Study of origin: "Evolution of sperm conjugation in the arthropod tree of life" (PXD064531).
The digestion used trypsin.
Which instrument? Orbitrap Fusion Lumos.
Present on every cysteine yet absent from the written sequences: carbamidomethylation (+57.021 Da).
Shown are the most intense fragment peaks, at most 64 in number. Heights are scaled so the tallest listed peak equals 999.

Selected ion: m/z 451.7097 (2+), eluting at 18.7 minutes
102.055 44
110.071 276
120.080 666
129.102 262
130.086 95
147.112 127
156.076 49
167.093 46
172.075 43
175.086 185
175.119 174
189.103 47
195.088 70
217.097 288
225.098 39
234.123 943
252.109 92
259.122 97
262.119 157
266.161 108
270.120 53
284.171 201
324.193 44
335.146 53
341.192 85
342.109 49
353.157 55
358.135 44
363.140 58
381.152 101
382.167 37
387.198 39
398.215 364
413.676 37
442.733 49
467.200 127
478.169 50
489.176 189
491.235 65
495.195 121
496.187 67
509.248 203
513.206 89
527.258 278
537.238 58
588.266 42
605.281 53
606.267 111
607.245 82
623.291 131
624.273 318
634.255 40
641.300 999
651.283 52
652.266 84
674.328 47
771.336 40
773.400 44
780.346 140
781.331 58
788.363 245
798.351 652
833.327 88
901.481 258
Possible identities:
1) NFNEGGHK 0.99
Formula: C38H55N13O13; Calculated mass: 901.4042 Da; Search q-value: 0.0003; Source protein: Uncharacterized protein (g.21870, A0A1B6G7T5)
Fragment matches: 147.112: y1, 284.171: y2, 341.192: y3, 398.215: y4, 527.258: y5, 641.300: y6, 788.363: y7, 262.119: b2, 129.102: y1-H2O, 130.086: y1-NH3, 266.161: y2-H2O, 509.248: y5-H2O, 623.291: y6-H2O, 624.273: y6-NH3, 771.336: y7-NH3, 234.123: a2, 167.093: int(GH-CO), 195.088: int(GH), 252.109: int(GGH), 358.135: int(NEGG), 381.152: int(EGGH), 102.055: E immonium, 110.071: H immonium, 120.080: F immonium